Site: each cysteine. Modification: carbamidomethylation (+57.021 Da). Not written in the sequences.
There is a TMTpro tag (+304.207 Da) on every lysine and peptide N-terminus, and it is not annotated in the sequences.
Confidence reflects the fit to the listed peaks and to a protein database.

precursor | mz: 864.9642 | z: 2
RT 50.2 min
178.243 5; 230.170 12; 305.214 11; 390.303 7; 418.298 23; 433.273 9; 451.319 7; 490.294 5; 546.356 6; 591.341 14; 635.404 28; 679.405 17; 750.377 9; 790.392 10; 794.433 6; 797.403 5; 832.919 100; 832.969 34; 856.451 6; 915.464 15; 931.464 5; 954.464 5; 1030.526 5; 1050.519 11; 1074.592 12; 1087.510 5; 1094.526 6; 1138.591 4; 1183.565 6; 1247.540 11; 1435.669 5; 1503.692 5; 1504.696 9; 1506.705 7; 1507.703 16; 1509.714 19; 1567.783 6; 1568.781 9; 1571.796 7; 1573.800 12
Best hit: QGTPM[+15.9949]CVPSK (prob. 0.95)
Elemental formula: C61[13C]14H127N15[15N]4O22S2 | Monoisotopic mass: 1727.9196 Da | Error: -3.3 ppm | Cleavages seen: 5 of 9 | Source protein: Eukaryotic translation initiation factor 5B (EIF5B, O60841) | Precursor neutral mass: 1727.914 Da | Residues whose order the peaks leave open: P4-V7, P8-S9
Identified fragments: p-CH4SO++ at 832.969, y3+ at 635.404, b3+ at 591.341, y7-CH4SO+ at 1074.592, tag ion at 305.214, b1+ at 433.273, y1+ at 451.319, b7+ at 1094.526, p-NH3++ at 856.451, b7-CH4SO+ at 1030.526, b2+ at 490.294, b6-CH4SO+ at 931.464, y7+ at 1138.591

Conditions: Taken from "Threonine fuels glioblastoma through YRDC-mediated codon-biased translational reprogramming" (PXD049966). Derived from Homo sapiens. The proteins underwent trypsin digestion. MS instrument: Orbitrap Fusion Lumos | fragmentation: HCD.